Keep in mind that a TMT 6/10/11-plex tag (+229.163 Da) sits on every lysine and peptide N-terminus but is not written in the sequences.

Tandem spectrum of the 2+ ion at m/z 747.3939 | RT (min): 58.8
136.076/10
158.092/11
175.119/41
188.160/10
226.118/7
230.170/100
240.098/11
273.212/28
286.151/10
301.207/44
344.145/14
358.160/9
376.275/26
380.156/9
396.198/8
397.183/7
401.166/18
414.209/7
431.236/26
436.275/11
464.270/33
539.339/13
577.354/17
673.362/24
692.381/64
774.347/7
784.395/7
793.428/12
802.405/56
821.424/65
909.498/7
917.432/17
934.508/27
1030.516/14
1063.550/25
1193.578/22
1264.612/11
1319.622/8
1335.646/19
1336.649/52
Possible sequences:
1) AYLDELEQQR - 0.99
PTMs: only the fixed ones | Theoretical neutral mass: 1492.7725 Da | Mass error: +0.5 ppm | Explained intensity: 75%
Assignments:
136.076 → immonium Y
158.092 → y1-NH3
175.119 → y1
230.170 → tag ion
273.212 → a1
286.151 → y2-NH3
301.207 → b1
358.160 → internal-LDE
414.209 → y3-NH3
431.236 → y3
436.275 → a2
464.270 → b2
577.354 → b3
673.362 → y5
692.381 → b4
784.395 → y6-H2O
793.428 → a5
802.405 → y6
821.424 → b5
917.432 → y7
934.508 → b6
1030.516 → y8
1063.550 → b7
1193.578 → y9

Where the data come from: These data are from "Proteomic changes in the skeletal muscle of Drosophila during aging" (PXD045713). Sample species: Drosophila melanogaster. Sample details: run type: fraction series; strain: w1118; material: thorax (skeletal muscle), male; mixed conditions: age 1 week and 8 weeks; fraction: 8. Proteolysis was carried out with trypsin. Instrument: Orbitrap Fusion (fragmentation by HCD).